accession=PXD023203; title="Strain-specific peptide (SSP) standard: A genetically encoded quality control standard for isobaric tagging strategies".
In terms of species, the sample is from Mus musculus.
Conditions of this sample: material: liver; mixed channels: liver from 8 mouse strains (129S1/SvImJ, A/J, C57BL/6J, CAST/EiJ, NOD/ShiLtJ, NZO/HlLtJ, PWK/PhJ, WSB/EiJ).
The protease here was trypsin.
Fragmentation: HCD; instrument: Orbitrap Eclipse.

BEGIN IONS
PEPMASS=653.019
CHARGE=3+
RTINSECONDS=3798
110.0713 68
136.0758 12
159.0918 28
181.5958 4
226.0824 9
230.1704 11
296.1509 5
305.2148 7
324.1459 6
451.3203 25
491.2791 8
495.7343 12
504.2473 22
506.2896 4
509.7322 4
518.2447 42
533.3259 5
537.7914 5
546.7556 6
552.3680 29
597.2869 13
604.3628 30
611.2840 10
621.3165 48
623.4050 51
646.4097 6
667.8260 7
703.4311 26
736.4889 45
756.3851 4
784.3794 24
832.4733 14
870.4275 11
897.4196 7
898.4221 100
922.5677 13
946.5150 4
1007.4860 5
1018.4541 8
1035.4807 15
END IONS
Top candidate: (tmtpro)-SNDYNHWLATK(tmtpro)
ID confidence: 99%
Modifications: a TMTpro tag on the N-terminus and a TMTpro tag on K11; Elemental formula: C76[13C]14H135N19[15N]4O25; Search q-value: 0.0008; Organism: Mus musculus; Observed mass: 1956.035 Da; Termini: one end was not made by the enzyme
Peak labels: {"b5": 898.4221, "H immonium": 110.0713, "y3": 623.4050, "b3": 621.3165, "y4": 736.4889, "b6²⁺": 518.2447, "y2": 552.3680, "W immonium": 159.0918, "y1": 451.3203, "b4": 784.3794, "b6": 1035.4807, "y5": 922.5677, "Y immonium": 136.0758, "a5": 870.4275, "b7²⁺": 611.2840, "b6-NH3": 1018.4541, "tag ion": 305.2148, "b8²⁺": 667.8260, "int. HW": 324.1459, "a6": 1007.4860, "int. HW-CO": 296.1509, "b6-NH3²⁺": 509.7322, "b2": 506.2896, "a4": 756.3851}